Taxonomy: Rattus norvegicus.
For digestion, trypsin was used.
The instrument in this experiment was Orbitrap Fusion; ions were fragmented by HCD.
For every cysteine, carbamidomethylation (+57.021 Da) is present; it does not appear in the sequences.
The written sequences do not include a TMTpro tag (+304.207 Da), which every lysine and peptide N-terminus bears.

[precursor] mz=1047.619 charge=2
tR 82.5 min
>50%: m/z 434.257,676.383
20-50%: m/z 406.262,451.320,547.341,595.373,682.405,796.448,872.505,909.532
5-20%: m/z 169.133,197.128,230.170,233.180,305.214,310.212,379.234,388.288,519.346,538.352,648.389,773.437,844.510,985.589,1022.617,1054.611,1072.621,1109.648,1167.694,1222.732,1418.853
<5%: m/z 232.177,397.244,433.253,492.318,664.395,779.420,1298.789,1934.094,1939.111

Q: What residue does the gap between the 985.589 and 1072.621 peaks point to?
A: The residue matching the gap of 87.032 is serine (S), residue mass 87.032.

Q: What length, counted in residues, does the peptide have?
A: Residues: 14.

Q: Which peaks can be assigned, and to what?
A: b1+ = 434.257; b3+ = 676.383; b2+ = 547.341; y4+ = 682.405; b5+ = 872.505; y5+ = 796.448; y1+ = 451.320; y3+ = 595.373; y6+ = 909.532; a1+ = 406.262; whole tag = 305.214; a3+ = 648.389; b6+ = 985.589; b7-H2O+ = 1054.611; a2+ = 519.346; y2+ = 538.352; b4+ = 773.437; y8+ = 1109.648; a5+ = 844.510; y11+ = 1418.853; b7+ = 1072.621; b8-H2O+ = 1167.694; PV internal = 197.128; y7+ = 1022.617; PV-CO internal = 169.133; PVL internal = 310.212; y9+ = 1222.732; y5-NH3+ = 779.420; b9+ = 1298.789; PVLS internal = 397.244; y4-H2O+ = 664.395

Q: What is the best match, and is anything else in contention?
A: EIEPVLSILNSGSK
Certainty: confident, 99%
Next best: none

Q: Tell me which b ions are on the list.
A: b1, b2, b3, b4, b5, b6, b7 and b9.